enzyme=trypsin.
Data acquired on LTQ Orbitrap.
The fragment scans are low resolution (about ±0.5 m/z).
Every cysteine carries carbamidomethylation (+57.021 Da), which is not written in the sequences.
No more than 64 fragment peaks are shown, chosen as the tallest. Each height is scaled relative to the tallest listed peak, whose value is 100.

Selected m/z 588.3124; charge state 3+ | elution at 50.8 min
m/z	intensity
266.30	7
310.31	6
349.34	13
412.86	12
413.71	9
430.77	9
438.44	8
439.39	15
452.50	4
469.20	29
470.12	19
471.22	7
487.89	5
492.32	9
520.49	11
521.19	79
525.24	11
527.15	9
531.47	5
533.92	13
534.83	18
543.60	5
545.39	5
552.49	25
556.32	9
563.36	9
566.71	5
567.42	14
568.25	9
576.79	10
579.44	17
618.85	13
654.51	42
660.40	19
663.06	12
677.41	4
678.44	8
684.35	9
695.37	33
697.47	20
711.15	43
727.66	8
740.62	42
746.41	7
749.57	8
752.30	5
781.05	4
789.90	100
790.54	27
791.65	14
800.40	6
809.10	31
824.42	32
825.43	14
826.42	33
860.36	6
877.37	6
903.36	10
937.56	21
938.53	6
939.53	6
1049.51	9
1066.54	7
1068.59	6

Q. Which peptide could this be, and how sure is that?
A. LAQQQAALLMQQEER(+6.02)
ID confidence: almost certain

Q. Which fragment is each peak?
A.
310.31,y2
412.86,b8(2+)
439.39,y3
469.20,b9(2+)
527.15,y8(2+)
534.83,b10(2+)
567.42,y4
663.06,b12(2+)
677.41,y5-18
695.37,y5
727.66,b13(2+)
781.05,y13-18(2+)
789.90,y13(2+)
824.42,b8
826.42,y6
937.56,b9
938.53,b9 isotope
939.53,y7
1068.59,b10

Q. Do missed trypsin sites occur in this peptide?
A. There are none.

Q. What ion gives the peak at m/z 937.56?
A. The ion observed at m/z 937.56 is b9. It represents the first 9 residues (LAQQQAALL), charge 1+.

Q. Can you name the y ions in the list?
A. y2, y3, y4, y5, y6, y7, y8 and y13.